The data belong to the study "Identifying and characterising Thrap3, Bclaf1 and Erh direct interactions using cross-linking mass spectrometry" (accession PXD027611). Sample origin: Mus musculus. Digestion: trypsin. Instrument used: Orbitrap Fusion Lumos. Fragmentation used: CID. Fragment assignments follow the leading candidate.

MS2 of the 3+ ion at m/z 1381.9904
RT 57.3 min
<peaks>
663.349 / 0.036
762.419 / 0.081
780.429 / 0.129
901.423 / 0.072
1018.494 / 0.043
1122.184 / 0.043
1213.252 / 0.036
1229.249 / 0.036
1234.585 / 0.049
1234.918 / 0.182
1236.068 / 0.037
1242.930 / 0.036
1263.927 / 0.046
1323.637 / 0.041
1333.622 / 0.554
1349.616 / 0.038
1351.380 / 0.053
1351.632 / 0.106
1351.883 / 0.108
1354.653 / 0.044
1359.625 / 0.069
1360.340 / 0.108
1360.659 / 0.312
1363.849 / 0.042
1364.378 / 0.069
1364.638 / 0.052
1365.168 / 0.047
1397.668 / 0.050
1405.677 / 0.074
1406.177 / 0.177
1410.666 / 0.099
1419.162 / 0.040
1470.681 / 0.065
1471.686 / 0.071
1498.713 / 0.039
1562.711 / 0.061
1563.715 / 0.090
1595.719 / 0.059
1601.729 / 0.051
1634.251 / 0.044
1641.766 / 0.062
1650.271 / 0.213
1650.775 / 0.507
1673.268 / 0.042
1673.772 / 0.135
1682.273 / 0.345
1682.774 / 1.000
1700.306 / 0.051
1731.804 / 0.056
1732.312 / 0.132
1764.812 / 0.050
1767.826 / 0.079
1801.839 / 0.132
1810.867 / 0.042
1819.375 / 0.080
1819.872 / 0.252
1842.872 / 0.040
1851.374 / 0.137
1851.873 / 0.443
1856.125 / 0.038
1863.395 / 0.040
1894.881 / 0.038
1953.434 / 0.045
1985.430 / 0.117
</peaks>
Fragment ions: y9 1018.49, y12 1333.62, y13 1470.68, y14 1601.73, y16 1801.84, y16^2 901.42, y26^2 1410.67, y30^2 1634.25, y31^2 1682.77, y32^2 1732.31, y33^2 1767.83, y35^2 1851.87, b9 780.43, b28^2 1406.18, b31^2 1563.72, b39^2 1985.43, y31-CH4SO^2 1650.78, y31-H2O^2 1673.77, y32-CH4SO^2 1700.31, y35-H2O^2 1842.87, b8-H2O 663.35, b9-H2O 762.42, b28-NH3^2 1397.67, b36-H2O^2 1819.38, b36-NH3^2 1819.87, p-CH4SO^3 1360.66, y13+i 1471.69
Likeliest peptide: SGPLSPAAVPGN(+0.98)QM(+15.99)PPRPPSGQSDSIMHPSMNQSSIAQDR, 40%; or SGPLSPAAVPGNQM(+15.99)PPRPPSGQ(+0.98)SDSIMHPSMNQSSIAQDR, 25%; or SGPLSPAAVPGNQ(+0.98)M(+15.99)PPRPPSGQSDSIMHPSMNQSSIAQDR, 15%
Localization is not certain.
Source protein: AT-rich interactive domain-containing protein 1A (Arid1a, A2BH40)
Protein positions: 712-751
Taxon: Mus musculus